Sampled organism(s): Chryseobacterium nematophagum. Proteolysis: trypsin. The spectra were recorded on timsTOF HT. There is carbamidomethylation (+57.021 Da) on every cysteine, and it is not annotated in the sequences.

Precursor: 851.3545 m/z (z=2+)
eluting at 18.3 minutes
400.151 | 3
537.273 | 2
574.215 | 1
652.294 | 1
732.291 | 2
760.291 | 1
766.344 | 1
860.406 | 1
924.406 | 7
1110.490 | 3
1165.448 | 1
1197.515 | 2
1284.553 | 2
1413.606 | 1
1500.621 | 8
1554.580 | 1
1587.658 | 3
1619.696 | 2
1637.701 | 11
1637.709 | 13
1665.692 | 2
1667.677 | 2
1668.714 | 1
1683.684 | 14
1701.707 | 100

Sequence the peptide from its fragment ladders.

At charge 2+, a precursor m/z of 851.3545 gives a neutral mass of 1700.694 Da.

From a start of water plus a proton (19.018), the y ions read from the C-terminal end:
y? 537.273: +518.255 = an unread stretch
y? 652.294: +115.021 = D
y? 766.344: +114.050 = N
y? 924.406: +158.062 = a gap that fits A + S, or G + T (order open)
y? 1110.490: +186.084 = W
y? 1197.515: +87.025 = S
y? 1284.553: +87.038 = S
y? 1413.606: +129.053 = possibly E
y? 1500.621: +87.015 = S
y? 1587.658: +87.037 = S
Final y -> MH+: 114.04 = N

So far the sequence reads NSS<gap 129.053>SSW<gap 158.062>ND<gap 518.255>, with masses in place of the unread parts.

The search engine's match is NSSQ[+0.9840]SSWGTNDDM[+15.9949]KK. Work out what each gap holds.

129.053 = Q[+0.9840] (calculated 129.043)
158.062 = GT (calculated 158.069)
518.255 = DM[+15.9949]KK (calculated 518.252)
The peptide's calculated mass is 1700.695 Da.

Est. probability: 0.98
Peak labels: b4-H2O = 400.151, y4 = 537.273, b6-H2O = 574.215, y5 = 652.294, b7-H2O = 760.291, y6 = 766.344, y8-CH4SO = 860.406, y8 = 924.406, y9 = 1110.490, b11 = 1165.448, y10 = 1197.515, y11 = 1284.553, y12 = 1413.606, y13 = 1500.621, y14 = 1587.658, prec = 1701.707